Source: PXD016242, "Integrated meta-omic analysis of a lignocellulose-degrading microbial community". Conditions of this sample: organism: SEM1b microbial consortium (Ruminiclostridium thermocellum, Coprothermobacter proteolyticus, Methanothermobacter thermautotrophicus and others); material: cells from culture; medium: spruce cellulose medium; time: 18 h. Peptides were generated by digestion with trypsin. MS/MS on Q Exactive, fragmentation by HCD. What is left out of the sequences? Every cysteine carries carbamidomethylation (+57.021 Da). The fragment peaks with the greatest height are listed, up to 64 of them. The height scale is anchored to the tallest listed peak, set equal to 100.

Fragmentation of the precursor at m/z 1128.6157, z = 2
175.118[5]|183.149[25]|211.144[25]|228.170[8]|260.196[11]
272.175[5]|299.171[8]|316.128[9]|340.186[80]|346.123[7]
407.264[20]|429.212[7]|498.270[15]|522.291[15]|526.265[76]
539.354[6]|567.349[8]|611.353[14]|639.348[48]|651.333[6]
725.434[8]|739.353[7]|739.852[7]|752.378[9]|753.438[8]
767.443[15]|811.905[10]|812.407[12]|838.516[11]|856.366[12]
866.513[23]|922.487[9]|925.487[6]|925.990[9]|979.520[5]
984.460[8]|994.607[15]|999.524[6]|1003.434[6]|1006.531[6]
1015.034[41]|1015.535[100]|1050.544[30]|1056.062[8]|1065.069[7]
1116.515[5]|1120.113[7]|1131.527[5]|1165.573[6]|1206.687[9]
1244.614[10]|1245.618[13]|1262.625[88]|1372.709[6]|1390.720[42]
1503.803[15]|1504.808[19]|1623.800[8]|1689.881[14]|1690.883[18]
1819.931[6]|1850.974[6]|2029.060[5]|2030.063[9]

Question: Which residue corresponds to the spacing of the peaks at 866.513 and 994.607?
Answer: The step is 128.094; lysine (K) has residue mass 128.095 and matches it.

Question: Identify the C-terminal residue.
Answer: Lysine [K].

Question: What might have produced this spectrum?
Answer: KVPLEWIKPDGAGLTEDFIK
Reliability: 0.99

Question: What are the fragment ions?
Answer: 1262.625 = y(12) | 340.186 = internal-PLE | 526.265 = internal-PLEW | 639.348 = internal-PLEWI | 1390.720 = y(13) | 1015.034 = y(18)^2+ | 1050.544 = y(10) | 211.144 = b(2)-17 | 866.513 = b(7) | 407.264 = y(3) | 1504.808 = y(14) iso1 | 1690.883 = y(15) iso1 | 994.607 = b(8) | 767.443 = internal-PLEWIK | 522.291 = y(4) | 1503.803 = y(14) | 1689.881 = y(15) | 1245.618 = y(12)-18 iso1 | 838.516 = a(7) | 260.196 = y(2) | 1244.614 = y(12)-18 | 752.378 = y(6) | 925.990 = b(17)^2+ iso1 | 2030.063 = y(18) iso1 | 1206.687 = b(10) | 922.487 = y(8) | 316.128 = internal-EW | 1056.062 = y(19)-17^2+ | 228.170 = b(2) | 567.349 = b(5) | 299.171 = internal-GAGL | 429.212 = internal-LEW | 346.123 = internal-TED | 1165.573 = y(11) | 651.333 = y(5) | 539.354 = a(5) | 1372.709 = y(13)-18 | 925.487 = b(17)^2+ | 2029.060 = y(18)

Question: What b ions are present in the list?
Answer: b2, b5, b7, b8, b10 and b17.

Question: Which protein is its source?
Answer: Pyrophosphate--fructose 6-phosphate 1-phosphotransferase (pfp, A3DCA6, Acetivibrio thermocellus), residues 365 to 384.

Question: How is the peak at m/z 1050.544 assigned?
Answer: Assignment for m/z 1050.544: y(10), i.e. the last 10 residues (GAGLTEDFIK), charge 1+.